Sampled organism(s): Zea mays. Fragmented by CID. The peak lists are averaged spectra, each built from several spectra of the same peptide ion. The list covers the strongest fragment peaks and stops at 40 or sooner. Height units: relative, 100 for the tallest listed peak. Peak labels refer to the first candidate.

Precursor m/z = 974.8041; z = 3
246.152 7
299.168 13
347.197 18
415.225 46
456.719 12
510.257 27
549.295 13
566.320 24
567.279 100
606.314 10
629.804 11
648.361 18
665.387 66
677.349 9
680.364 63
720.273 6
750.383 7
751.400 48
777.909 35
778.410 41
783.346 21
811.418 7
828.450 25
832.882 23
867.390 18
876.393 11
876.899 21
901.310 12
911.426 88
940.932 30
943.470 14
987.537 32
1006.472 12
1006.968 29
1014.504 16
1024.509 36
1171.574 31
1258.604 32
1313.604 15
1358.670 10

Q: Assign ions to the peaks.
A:
y2 246.152
y3 347.197
y4 510.257
y5 567.279
y6 680.364
y7 751.400
y8 911.426
y9 1024.509
y10 1171.574
y11 1258.604
y11++ 629.804
b3 299.168
b6 566.320
b7 665.387
b8 828.450
b9 943.470
b10 1014.504
y15-NH3++ 867.390
b6-NH3 549.295
b7-NH3 648.361
b8-NH3 811.418

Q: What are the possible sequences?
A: ALNPGLVYDAGTDDYVSFLC(cam)ALGYTAR [99%]

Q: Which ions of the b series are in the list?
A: b3, b6, b7, b8, b9 and b10.

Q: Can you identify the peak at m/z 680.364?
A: The ion y6 accounts for m/z 680.364: the last 6 residues (LGYTAR), charge 1+.

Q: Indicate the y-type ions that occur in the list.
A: y2, y3, y4, y5, y6, y7, y8, y9, y10 and y11.